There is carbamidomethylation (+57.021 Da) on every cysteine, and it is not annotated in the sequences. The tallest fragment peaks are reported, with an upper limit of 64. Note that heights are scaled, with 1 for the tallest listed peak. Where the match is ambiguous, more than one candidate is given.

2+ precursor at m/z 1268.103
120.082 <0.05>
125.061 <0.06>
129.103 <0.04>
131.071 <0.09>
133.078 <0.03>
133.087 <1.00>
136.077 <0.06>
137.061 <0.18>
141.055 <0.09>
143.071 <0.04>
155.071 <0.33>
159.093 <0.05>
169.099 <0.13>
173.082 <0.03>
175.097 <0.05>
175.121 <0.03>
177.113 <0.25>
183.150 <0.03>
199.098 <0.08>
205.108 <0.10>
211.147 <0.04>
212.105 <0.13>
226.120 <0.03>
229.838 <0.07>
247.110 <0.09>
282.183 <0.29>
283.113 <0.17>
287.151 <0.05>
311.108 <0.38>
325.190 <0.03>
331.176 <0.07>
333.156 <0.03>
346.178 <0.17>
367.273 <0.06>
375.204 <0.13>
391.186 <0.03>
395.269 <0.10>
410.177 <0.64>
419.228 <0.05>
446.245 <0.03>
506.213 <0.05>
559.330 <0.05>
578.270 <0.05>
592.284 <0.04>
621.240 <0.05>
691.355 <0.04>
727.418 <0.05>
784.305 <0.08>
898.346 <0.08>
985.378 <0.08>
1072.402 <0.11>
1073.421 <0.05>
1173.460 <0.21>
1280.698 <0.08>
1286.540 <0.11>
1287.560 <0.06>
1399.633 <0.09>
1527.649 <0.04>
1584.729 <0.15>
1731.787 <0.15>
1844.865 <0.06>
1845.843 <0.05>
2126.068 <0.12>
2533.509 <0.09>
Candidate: M[Oxidation]YVPALIFGQLLTSSNYDDDEK (near certain, 99%)
PTMs: oxidation on M1 | Bonds covered: 16 of 21 | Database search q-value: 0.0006 | Protein: DNA topoisomerase 2-alpha (TOP2A, P11388) | Stretches of unproven order: M1-Y2, P4-A5, G9-Q10, D20-K22
Peaks accounted for: imm(F) = 120.08 | y1-H2O = 129.10 | imm(Y) = 136.08 | b2-CH4SO = 247.11 | int PAL = 282.18 | a2 = 283.11 | b2 = 311.11 | int FGQ = 333.16 | b3-CH4SO = 346.18 | y3 = 391.19 | int PALI = 395.27 | b3 = 410.18 | int IFGQ = 446.25 | y4 = 506.21 | b5 = 578.27 | y5 = 621.24 | b6 = 691.36 | y6 = 784.31 | y7 = 898.35 | y8 = 985.38 | y9 = 1072.40 | y10 = 1173.46 | y11 = 1286.54 | y12 = 1399.63 | y14 = 1584.73 | y15 = 1731.79 | y16 = 1844.87 | y19 = 2126.07

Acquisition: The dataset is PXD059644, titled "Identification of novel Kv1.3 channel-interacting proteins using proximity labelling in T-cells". Sample species: Homo sapiens. Conditions of this sample: strain: Jurkat clone E6-1; material: cells; medium: RPMI-1640 with 10% FBS. The proteins underwent trypsin digestion. Tandem mass spectra were obtained on Q Exactive. Fragment m/z values are singly charged equivalents where a charge could be assigned, and as recorded otherwise.